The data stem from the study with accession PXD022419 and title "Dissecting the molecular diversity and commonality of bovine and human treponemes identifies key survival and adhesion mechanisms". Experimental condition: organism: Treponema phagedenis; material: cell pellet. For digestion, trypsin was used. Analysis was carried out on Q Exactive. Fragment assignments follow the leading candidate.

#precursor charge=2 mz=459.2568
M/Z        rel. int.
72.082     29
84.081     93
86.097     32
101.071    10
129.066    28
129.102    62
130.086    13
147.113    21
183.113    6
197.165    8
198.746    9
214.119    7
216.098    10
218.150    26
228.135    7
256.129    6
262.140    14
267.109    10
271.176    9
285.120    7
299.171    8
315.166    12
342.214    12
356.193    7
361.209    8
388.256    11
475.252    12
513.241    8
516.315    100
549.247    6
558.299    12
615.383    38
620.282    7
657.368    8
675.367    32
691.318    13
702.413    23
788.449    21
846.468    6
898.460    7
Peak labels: 147.113 = y1 +K; 218.150 = y2 +A; 388.256 = y4 +GI; 516.315 = y6 +GA; 615.383 = y7 +V; 702.413 = y8 +S; 846.468 = y10 +GS; 129.066 = b2 +AG; 216.098 = b3 +S; 129.102 = y1-H2O; 130.086 = y1-NH3; 285.120 = b4-H2O; 101.071 = a2; 228.135 = int. VGA; 299.171 = int. GAGI; 315.166 = int. SVGA; 72.082 = imm V; 84.081 = imm K-NH3; 86.097 = imm L/I
Best hit: AGSSVGAGIAK - very strong
Mods: none | Theoretical neutral mass: 916.4978 Da | Intensity explained: 71% | Backbone bonds with an ion: 8 of 10 | Protein: D-alanine--D-alanine ligase (ddl, A0A0B7GXS3) | Residues: 190-200 | Neutral mass: 916.499 Da
Likely also present: KLTVNVDK (2+, m/z 458.78): 262.140 = y2; 361.209 = y3; 475.252 = y4; 675.367 = y6; 788.449 = y7